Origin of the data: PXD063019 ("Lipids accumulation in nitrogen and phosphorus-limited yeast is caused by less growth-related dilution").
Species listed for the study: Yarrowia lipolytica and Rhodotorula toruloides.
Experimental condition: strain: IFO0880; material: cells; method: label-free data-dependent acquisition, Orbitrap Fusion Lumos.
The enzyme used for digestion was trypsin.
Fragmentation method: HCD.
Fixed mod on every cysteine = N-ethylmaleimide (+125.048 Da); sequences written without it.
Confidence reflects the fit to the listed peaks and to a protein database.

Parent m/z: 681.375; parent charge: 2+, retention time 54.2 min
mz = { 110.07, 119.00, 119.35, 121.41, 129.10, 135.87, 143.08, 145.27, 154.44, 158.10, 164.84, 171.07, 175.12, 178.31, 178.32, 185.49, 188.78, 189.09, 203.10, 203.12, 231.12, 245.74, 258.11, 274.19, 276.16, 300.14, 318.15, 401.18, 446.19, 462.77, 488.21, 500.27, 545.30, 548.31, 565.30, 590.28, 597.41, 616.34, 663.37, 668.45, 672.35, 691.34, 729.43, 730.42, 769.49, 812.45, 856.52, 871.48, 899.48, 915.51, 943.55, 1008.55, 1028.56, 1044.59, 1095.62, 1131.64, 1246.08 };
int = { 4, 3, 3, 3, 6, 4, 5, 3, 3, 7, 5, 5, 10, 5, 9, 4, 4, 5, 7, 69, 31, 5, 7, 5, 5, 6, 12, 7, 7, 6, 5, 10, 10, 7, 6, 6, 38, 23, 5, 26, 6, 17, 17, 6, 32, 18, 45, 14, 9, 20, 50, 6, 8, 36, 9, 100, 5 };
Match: MVSTSSTAPLLVR [secure]
PTMs: none
Elemental formula: C58H104N16O19S
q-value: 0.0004
Precursor neutral mass: 1360.735 Da
Residues the ladder does not order: M1-V2, P9-L11
Assignments: 1131.64 y11 | 203.12 a2 | 943.55 y9 | 856.52 y8 | 597.41 y5 | 769.49 y7 | 231.12 b2 | 668.45 y6 | 318.15 b3 | 175.12 y1 | 401.18 b4-H2O | 300.14 b3-H2O | 488.21 b5-H2O | 189.09 internal ST | 274.19 y2 | 171.07 internal ST-H2O